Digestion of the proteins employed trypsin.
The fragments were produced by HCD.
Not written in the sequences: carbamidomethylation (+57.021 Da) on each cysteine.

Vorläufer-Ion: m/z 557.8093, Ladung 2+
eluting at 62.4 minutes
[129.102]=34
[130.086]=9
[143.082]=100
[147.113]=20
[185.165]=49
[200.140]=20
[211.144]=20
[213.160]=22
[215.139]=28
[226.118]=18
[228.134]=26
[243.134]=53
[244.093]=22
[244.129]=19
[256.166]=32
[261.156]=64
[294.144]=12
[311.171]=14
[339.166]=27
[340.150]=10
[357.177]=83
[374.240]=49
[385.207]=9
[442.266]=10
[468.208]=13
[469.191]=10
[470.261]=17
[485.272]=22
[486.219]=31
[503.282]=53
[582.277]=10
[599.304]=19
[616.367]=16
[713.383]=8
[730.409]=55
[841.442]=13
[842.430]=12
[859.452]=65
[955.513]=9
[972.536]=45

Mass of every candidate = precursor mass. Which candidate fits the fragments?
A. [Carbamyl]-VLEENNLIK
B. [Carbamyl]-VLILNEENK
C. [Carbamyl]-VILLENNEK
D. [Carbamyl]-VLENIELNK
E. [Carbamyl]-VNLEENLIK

D - [Carbamyl]-VLENIELNK.

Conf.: 99%
Identified fragments:
| m/z | ion |
|---|---|
| 143.08 | b1 |
| 357.18 | LEN internal |
| 859.45 | y7 |
| 261.16 | y2 |
| 730.41 | y6 |
| 503.28 | y4 |
| 243.13 | LE internal |
| 374.24 | y3 |
| 972.54 | y8 |
| 129.10 | y1-H2O |
| 256.17 | b2 |
| 486.22 | ENIE internal |
| 215.14 | LE-CO internal |
| 339.17 | LEN-H2O internal |
| 228.13 | NI internal |
| 485.27 | y4-H2O |
| 244.09 | EN internal |
| 147.11 | y1 |
| 200.14 | NI-CO internal |
| 244.13 | y2-NH3 |
| 470.26 | LENI internal |
| 616.37 | y5 |
| 841.44 | y7-H2O |
| 842.43 | y7-NH3 |
| 385.21 | b3 |
| 955.51 | y8-NH3 |
| 130.09 | y1-NH3 |
| 713.38 | y6-NH3 |